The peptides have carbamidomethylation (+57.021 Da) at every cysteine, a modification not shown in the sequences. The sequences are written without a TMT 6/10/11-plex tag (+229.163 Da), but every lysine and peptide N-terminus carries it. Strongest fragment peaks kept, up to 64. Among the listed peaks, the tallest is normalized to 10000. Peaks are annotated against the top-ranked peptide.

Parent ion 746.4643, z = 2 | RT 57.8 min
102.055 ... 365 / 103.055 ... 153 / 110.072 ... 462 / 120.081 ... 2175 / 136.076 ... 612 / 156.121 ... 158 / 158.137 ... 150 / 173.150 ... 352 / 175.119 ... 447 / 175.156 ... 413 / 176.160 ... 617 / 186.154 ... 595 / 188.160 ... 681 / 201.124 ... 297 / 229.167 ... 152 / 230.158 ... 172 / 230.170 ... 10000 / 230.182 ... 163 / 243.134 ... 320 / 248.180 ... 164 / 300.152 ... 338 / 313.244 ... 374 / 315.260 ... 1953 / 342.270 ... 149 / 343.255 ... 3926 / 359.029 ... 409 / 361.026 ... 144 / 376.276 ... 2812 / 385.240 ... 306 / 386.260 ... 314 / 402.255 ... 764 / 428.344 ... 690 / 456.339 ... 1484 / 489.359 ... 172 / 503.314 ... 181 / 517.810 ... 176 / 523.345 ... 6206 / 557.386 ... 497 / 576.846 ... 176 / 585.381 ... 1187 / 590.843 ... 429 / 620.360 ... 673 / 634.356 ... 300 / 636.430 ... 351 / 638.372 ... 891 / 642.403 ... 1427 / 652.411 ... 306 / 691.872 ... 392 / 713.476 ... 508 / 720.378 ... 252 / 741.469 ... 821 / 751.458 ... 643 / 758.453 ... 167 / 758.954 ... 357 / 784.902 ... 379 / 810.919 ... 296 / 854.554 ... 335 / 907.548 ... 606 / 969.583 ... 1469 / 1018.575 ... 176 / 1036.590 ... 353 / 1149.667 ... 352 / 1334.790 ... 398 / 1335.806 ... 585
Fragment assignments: 376.276 -> y(1) +K | 523.345 -> y(2) +F | 638.372 -> y(3) +D | 751.458 -> y(4) +L | 907.548 -> y(6) +GV | 1036.590 -> y(7) +E | 1149.667 -> y(8) +I | 343.255 -> b(1) +L | 456.339 -> b(2) +I | 585.381 -> b(3) +E | 642.403 -> b(4) +G | 741.469 -> b(5) +V | 854.554 -> b(6) +L | 969.583 -> b(7) +D | 620.360 -> y(3)-18 | 1018.575 -> y(7)-18 | 315.260 -> a(1) | 428.344 -> a(2) | 557.386 -> a(3) | 713.476 -> a(5) | 243.134 -> int. IE | 102.055 -> imm(E) | 120.081 -> imm(F) | 230.170 -> whole tag
Top candidate: LIEGVLDFK [99%]
Elemental formula: C65[13C]8H120N12[15N]2O18
Calculated mass: 1490.9114 Da
Explained intensity: 75%
Bonds covered: 8 of 8
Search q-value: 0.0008
From protein: Carnitine O-acetyltransferase (Crat, P47934)
Neutral mass: 1490.914 Da

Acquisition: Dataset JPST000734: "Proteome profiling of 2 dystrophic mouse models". Species of origin: Mus musculus. Sample details: strain: C57BL/6 background; material: tibialis anterior muscle; health: mixed: healthy and Duchenne muscular dystrophy models; time: 16 weeks of age; multiplexed genotypes: wild type, mdx, mdx52 (3 mice each); fraction: IEF fraction 59. Proteins were digested with trypsin. These are HCD spectra acquired on Q Exactive.